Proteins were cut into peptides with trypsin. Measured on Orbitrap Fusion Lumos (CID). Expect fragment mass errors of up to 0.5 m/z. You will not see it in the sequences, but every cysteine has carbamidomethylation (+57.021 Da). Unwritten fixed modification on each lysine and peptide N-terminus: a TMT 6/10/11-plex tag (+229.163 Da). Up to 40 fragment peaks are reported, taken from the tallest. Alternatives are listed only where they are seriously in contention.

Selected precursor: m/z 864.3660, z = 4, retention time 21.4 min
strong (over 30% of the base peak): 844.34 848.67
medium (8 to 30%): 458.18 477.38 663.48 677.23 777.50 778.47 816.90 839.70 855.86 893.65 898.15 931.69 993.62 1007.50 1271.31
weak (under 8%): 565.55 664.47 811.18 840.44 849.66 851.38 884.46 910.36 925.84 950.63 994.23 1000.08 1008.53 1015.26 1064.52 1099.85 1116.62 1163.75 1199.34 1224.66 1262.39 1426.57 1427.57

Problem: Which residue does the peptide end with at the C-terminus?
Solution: K = lysine.

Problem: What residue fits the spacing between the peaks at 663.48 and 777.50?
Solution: For a gap of 114.02, the match is asparagine (N), with residue mass 114.04.

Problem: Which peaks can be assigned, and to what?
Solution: 477.38 -> y2 +TK | 663.48 -> y4 +GE | 777.50 -> y5 +N | 565.55 -> y9^2+ | 848.67 -> y14^2+ | 898.15 -> y15^2+ +V | 1015.26 -> y17^2+ +SM(ox) | 677.23 -> y17^3+ | 816.90 -> y21^3+ | 1007.50 -> b6 | 1064.52 -> b7 +G | 1426.57 -> b10 +CSD | 1163.75 -> b18^2+ | 1271.31 -> b21^2+ +ASG | 931.69 -> b23^3+ +HN | 993.62 -> b25^3+ +GE | 839.70 -> y14-18^2+ | 458.18 -> y6^2+ or b2 | 664.47 -> y4 M+1 | 1008.53 -> b6 M+1 | 1427.57 -> b10 M+1

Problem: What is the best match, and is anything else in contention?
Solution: LDCCNDGCSDSM(ox)VGHNEEASGHNGETK
Est. probability: 0.99

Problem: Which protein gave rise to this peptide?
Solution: Hamartin (TSC1, Q92574), residues 993 to 1019.

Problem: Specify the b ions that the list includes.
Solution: b6, b7, b10, b18, b21, b23 and b25.

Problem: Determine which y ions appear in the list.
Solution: y2, y4, y5, y9, y14, y15, y17 and y21.